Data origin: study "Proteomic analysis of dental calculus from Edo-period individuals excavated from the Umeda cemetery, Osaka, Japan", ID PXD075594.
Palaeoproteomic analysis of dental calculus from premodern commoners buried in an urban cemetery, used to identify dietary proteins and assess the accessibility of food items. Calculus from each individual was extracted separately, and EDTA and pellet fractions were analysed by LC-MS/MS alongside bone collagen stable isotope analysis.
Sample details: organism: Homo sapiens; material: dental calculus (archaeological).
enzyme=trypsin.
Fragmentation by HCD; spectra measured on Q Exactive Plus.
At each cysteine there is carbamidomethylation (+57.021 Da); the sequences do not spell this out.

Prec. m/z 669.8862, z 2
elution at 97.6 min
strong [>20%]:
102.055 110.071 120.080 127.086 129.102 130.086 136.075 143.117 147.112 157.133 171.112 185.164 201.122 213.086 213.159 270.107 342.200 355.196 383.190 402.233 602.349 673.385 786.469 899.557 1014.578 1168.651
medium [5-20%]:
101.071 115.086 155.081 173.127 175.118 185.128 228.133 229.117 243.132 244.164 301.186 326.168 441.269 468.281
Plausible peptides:
- AVGPDLLATVTGPK: very strong, 99%
Modifications: none; Elemental formula: C60H103N15O19; Monoisotopic mass: 1337.7555 Da; Precursor error: +1.8 ppm; Intensity explained: 74%; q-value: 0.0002
Ions assigned: 147.112 (y(1)), 244.164 (y(2)), 301.186 (y(3)), 402.233 (y(4)), 602.349 (y(6)), 673.385 (y(7)), 786.469 (y(8)), 899.557 (y(9)), 1014.578 (y(10)), 1168.651 (y(12)), 171.112 (b(2)), 228.133 (b(3)), 129.102 (y(1)-H2O), 130.086 (y(1)-NH3), 441.269 (y(9)-H2O++), 143.117 (a(2)), 127.086 (int(GP-CO)), 155.081 (int(GP)), 157.133 (int(LA-CO)), 173.127 (int(TV-CO)), 185.128 (int(LA)), 201.122 (int(TV)), 213.086 (int(PD)), 229.117 (int(DL)), 270.107 (int(GPD)), 326.168 (int(PDL)), 342.200 (int(DLL)), 355.196 (int(VTGP)), 383.190 (int(GPDL))